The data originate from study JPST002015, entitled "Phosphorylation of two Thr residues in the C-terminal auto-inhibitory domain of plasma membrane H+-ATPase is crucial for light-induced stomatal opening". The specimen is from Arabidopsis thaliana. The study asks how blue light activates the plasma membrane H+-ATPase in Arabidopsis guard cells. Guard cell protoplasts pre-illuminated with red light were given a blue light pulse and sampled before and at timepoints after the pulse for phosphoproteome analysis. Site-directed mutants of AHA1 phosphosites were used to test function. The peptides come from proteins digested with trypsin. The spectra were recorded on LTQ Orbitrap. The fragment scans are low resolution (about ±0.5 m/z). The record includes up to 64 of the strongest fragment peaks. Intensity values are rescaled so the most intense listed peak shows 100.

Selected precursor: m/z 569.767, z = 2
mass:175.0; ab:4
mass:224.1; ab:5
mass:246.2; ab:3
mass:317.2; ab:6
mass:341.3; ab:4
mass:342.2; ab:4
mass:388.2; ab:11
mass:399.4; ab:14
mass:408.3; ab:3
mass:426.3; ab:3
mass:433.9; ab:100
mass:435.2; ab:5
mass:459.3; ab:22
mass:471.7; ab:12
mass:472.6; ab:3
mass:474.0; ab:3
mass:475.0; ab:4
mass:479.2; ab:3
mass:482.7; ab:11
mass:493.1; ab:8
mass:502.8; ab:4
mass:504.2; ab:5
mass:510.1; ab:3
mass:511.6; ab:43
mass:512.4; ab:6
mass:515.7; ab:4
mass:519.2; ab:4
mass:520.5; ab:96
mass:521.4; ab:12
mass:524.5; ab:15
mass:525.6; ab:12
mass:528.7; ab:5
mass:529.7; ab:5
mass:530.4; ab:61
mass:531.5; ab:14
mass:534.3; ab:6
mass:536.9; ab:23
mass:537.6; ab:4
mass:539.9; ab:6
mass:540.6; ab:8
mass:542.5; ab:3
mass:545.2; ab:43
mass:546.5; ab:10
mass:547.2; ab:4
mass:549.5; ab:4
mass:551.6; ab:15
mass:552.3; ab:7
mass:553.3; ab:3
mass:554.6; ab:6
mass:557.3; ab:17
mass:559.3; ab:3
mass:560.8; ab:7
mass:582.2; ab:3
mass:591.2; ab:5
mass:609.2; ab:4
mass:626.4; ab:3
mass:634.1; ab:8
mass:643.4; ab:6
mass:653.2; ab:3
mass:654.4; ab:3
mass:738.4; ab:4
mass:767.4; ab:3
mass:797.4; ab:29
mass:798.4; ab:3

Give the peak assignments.
| m/z | ion |
|---|---|
| 246.2 | y2 |
| 317.2 | y3 |
| 388.2 | y4 |
| 459.3 | y5 |
| 530.4 | y6 |
| 643.4 | y7 |
| 797.4 | y9 |
| 399.4 | y9 2+ |
| 482.7 | y10 2+ |
| 609.2 | b6 |
| 626.4 | y7-NH3 |
| 433.9 | y10-H3PO4 2+ |
| 341.3 | b4-H3PO4 |
| 591.2 | b6-H2O |
| 582.2 | b7-H3PO4 |
| 520.5 | parent-H3PO4 2+ |
| 531.5 | y6 13C |
| 798.4 | y9 13C |

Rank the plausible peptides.
SSS(ph)PGLAAAAAR
Confidence: probable, 95%

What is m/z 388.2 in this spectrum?
The signal at m/z 388.2 corresponds to y4, namely the last 4 residues (AAAR), charge 1+.

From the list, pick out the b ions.
b6.